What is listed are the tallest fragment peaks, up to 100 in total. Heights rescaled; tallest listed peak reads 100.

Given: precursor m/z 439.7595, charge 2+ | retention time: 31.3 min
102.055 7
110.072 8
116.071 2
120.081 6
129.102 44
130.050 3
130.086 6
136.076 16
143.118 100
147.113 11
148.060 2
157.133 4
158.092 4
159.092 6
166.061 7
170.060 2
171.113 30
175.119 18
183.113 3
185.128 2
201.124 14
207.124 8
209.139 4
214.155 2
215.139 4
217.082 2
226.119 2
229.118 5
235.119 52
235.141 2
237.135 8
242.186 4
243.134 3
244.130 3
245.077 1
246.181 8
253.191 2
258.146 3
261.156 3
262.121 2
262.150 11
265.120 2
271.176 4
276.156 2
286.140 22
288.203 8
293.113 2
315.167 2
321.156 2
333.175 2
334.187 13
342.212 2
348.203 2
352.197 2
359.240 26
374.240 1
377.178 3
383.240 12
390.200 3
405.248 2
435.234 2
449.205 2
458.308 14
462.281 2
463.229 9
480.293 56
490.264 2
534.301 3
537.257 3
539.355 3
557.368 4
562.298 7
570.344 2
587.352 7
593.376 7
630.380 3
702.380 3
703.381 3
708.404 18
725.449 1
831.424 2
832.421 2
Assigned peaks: 147.113: y1 +K; 246.181: y2 +V; 383.240: y3 +H; 480.293: y4 +P; 593.376: y5 +I; 708.404: y6 +D; 171.113: b2 +GL; 286.140: b3 +D; 129.102: y1-H2O; 130.086: y1-NH3; 462.281: y4-H2O; 143.118: a2; 258.146: a3; 201.124: LD-CO internal; 207.124: PH-CO internal; 209.139: HV-CO internal; 229.118: LD internal; 235.119: PH internal; 237.135: HV internal; 334.187: PHV internal; 348.203: IPH internal; 463.229: DIPH internal; 110.072: Imm-H
Best match: GLDIPHVK [very strong]
Mods: none
Precursor mass error: +2.6 ppm
Intensity explained: 64%
Backbone bonds with an ion: 6 of 7
Observed mass: 877.504 Da
Order not fixed by the main ion series: G1-L2

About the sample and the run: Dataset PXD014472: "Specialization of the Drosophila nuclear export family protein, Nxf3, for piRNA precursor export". The origin of the sample is Drosophila melanogaster. Recorded for this sample: strain: w1118; material: ovary; genotype: wild type (control); time: 3-5 days old; treatment: Nxf3 immunoprecipitation; extract: anti-Nxf3 immunoprecipitate, on-bead trypsin digest. Proteolysis was carried out with trypsin. Instrument: Q Exactive HF, HCD.